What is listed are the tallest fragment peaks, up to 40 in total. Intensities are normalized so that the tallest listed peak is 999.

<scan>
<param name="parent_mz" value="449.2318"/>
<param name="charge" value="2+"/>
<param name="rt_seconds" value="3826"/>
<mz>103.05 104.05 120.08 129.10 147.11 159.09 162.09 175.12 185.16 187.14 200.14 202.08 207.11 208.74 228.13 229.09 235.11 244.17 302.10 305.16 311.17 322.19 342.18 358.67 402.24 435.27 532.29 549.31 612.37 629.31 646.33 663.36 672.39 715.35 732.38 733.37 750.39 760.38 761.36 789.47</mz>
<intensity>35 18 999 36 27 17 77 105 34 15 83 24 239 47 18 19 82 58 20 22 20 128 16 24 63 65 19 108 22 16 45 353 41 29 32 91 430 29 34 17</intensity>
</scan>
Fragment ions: y1 = 175.12; y2 = 322.19; y3 = 435.27; y4 = 549.31; y5 = 663.36; y6 = 750.39; b2 = 235.11; y2-NH3 = 305.16; y4-NH3 = 532.29; y5-NH3 = 646.33; y6-H2O = 732.38; y6-NH3 = 733.37; a2 = 207.11; int. NL-CO = 200.14; int. SN = 202.08; int. NL = 228.13; int. NN = 229.09; int. NNL = 342.18; F immonium = 120.08
Ranked matches:
  FSNNLFR	secure
Modified residues: none
Elemental formula: C41H60N12O11
Explained intensity: 81%
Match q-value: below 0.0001
Protein: Glucose-6-phosphate 1-dehydrogenase (zwf, A0A3S6QX85)
Residues: 194-200
Species: Liquorilactobacillus hordei
Residues whose order the peaks leave open: none

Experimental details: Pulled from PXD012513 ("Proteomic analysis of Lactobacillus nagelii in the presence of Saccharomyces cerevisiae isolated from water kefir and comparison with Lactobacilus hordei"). Experimental condition: organism: Liquorilactobacillus hordei; strain: TMW 1.1822; material: whole culture cells; treatment: none (single culture); time: 10 hour; medium: water kefir medium. Proteolysis: trypsin. Instrument: Q Exactive HF, HCD.